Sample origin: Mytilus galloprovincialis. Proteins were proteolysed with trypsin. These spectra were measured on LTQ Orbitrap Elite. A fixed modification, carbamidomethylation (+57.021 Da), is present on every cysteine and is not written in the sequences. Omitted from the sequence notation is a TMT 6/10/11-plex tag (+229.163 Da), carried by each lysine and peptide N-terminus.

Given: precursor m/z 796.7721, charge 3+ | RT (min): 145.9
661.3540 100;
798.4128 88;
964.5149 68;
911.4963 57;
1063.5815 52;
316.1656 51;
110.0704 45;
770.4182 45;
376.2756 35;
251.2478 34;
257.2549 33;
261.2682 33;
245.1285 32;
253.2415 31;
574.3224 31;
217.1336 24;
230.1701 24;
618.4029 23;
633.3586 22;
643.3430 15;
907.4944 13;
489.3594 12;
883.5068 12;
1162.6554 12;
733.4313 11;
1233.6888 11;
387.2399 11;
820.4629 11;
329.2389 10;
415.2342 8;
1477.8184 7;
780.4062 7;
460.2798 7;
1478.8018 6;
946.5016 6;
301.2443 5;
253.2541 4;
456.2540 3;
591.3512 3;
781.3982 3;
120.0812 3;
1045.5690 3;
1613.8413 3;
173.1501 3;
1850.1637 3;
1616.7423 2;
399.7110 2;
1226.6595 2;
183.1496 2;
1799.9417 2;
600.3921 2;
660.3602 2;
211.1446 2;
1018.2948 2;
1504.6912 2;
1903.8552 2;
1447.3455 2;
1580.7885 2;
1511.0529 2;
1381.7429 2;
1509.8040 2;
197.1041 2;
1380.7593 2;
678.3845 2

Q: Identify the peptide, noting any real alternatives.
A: VMNSHLPFAVVGSSDEIK (0.99)

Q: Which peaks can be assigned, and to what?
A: y1 at 376.2756, y2 at 489.3594, y3 at 618.4029, y4 at 733.4313, y5 at 820.4629, y6 at 907.4944, y7 at 964.5149, y8 at 1063.5815, y9 at 1162.6554, y10 at 1233.6888, y11 at 1380.7593, y12 at 1477.8184, b1 at 329.2389, b2 at 460.2798, b3 at 574.3224, b4 at 661.3540, b5 at 798.4128, b5²⁺ at 399.7110, b6 at 911.4963, b6²⁺ at 456.2540, b9 at 1226.6595, y3-H2O at 600.3921, y7-H2O at 946.5016, y8-H2O at 1045.5690, b4-H2O at 643.3430, b5-H2O at 780.4062, a1 at 301.2443, a4 at 633.3586, a5 at 770.4182, a6 at 883.5068, int LP-CO at 183.1496, int LP at 211.1446, int PF-CO at 217.1336, int PF at 245.1285, int PFA at 316.1656, int PFAV at 415.2342, Imm-H at 110.0704, Imm-F at 120.0812, whole tag at 230.1701

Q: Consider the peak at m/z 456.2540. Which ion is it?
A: Ion b6²⁺ is the peak at m/z 456.2540: the first 6 residues (VMNSHL), charge 2+.